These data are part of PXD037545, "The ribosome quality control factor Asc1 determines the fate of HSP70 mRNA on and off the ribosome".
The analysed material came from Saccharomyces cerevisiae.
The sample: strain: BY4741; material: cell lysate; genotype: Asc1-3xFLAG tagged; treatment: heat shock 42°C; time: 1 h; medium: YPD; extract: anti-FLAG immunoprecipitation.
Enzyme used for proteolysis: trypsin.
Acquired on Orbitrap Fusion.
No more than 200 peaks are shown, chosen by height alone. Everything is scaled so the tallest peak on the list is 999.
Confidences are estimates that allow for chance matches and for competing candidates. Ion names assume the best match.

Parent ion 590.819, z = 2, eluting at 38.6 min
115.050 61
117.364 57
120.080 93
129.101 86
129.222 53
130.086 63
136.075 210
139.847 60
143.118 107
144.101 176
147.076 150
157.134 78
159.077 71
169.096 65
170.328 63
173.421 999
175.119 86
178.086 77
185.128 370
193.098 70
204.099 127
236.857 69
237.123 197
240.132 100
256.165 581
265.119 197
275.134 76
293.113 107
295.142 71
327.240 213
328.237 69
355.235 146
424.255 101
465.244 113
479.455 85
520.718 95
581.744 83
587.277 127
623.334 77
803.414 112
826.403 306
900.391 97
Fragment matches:
| m/z | ion |
|---|---|
| 147.076 | y(2) |
| 157.134 | a(2) |
| 185.128 | b(2) |
| 204.099 | y(3) |
| 240.132 | int PAA |
| 256.165 | b(3) |
| 275.134 | y(4) |
| 327.240 | a(4) |
| 355.235 | b(4) |
| 465.244 | int PAAGPA |
| 587.277 | y(8) |
| 826.403 | y(11) |
Sequence: LAAVPAAGPASAGGA (99%)
Mods: none | Elemental formula: C51H85N15O17 | Theoretical neutral mass: 1179.6248 Da | Backbone bonds with an ion: 7 of 14 | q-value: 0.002 | Protein match: Large ribosomal subunit protein P2A (RPP2A, P05319) | Location: 61-75 | Cleavage: one end was not made by the enzyme | Order not fixed by the main ion series: L1-A2, P5-A7, G8-S11, G14-A15